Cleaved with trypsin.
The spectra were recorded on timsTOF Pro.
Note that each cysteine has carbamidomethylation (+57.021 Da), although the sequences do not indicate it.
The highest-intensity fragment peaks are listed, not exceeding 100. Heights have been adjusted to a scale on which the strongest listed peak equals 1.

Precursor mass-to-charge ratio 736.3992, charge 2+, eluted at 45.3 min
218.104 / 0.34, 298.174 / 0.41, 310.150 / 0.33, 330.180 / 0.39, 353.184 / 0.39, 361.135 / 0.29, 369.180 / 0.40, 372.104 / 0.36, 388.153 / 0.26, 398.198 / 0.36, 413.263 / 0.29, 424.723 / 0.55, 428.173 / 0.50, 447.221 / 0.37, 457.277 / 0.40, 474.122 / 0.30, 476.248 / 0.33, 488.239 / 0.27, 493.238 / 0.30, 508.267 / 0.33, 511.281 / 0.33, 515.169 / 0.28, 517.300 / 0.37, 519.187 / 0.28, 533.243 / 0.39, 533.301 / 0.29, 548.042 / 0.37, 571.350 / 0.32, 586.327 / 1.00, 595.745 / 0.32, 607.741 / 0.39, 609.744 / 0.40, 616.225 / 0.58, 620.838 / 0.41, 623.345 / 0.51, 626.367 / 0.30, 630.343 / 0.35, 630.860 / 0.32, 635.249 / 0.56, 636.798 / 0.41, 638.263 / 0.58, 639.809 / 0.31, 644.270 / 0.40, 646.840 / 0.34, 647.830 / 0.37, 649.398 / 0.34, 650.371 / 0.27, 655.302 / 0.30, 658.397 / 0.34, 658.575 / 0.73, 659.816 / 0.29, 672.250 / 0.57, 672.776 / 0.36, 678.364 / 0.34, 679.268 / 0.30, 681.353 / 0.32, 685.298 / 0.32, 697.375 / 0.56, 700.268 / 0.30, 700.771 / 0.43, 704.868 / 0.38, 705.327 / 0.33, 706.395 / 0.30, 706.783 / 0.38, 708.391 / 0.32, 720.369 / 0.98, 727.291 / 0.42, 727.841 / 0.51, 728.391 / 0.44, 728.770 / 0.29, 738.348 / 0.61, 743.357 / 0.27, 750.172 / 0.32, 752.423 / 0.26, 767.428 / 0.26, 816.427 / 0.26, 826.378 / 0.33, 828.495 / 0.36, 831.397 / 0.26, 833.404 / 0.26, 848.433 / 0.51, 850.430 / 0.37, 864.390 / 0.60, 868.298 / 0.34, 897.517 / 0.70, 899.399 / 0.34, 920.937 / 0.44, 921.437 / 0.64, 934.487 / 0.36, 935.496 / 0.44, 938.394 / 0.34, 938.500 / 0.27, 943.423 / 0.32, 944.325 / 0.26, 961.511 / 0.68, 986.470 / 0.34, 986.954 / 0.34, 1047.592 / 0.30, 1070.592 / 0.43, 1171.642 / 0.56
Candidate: VNSPLIQAQNM[Oxidation]IK (probable, 90%)
Chemical formula: C63H110N18O20S | Monoisotopic mass: 1470.7864 Da | Mass error: -1.8 ppm | Matched intensity: 20% | Cleavages seen: 5 of 12 | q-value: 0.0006 | Measured neutral mass: 1470.784 Da | Order not shown by the fragments: V1-S3, A8-K13
Peak annotations: 398.198 -> b4, 424.723 -> y7++, 457.277 -> y4-CH4SO, 511.281 -> b5, 586.327 -> y10++, 620.838 -> y11-H2O++, 678.364 -> y12-NH3++, 720.369 -> y6, 752.423 -> b7, 831.397 -> y7-NH3, 848.433 -> y7, 897.517 -> y8-CH4SO, 934.487 -> b9-NH3, 961.511 -> y8, 1171.642 -> y10